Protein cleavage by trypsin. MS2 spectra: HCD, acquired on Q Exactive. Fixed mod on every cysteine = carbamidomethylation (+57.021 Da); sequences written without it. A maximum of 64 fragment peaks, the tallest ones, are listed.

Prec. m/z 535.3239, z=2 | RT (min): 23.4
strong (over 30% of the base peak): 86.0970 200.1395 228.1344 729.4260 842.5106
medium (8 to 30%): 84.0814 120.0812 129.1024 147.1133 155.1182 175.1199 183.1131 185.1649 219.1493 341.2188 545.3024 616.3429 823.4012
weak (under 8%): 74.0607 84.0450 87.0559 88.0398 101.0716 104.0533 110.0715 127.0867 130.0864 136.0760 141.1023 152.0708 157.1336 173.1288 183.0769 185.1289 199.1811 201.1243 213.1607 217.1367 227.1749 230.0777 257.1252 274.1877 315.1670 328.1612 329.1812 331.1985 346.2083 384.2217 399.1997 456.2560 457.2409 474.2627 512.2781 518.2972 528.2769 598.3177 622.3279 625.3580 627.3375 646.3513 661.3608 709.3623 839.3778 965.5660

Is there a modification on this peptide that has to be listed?
No, none.

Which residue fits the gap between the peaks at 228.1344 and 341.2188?
The difference is 113.0844, which corresponds to leucine or isoleucine (L/I), residue mass 113.0841.

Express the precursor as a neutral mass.
Neutral mass = 2 × (m/z − 1.00728) = 1068.633 Da.

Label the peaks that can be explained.
y1 (147.1133); y3 (346.2083); y4 (474.2627); y5 (545.3024); y6 (616.3429); y7 (729.4260); y8 (842.5106); b2 (228.1344); b3 (341.2188); y1-H2O (129.1024); y1-NH3 (130.0864); y2-NH3 (201.1243); y3-NH3 (329.1812); y4-H2O (456.2560); y4-NH3 (457.2409); y5-NH3 (528.2769); a1 (87.0559); a2 (200.1395); int LA-CO (157.1336); int LA (185.1289); int II-CO (199.1811); int II (227.1749); int QQ (257.1252); int AQQ (328.1612); int LAAQ (384.2217); int AAQQ (399.1997); immonium Q-NH3 (84.0450); immonium K-NH3 (84.0814); immonium L/I (86.0970); immonium Q (101.0716)

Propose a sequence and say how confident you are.
1. NIILAAQQAK (confidence 0.99)

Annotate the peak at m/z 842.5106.
At m/z 842.5106: y8, corresponding to the last 8 residues (ILAAQQAK), charge 1+.

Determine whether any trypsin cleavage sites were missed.
No, none.

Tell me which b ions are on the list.
b2 and b3.

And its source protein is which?
DAK2 domain fusion protein YloV (ANACAC_00364, B0M9Z1, Anaerostipes caccae), residues 387 to 396.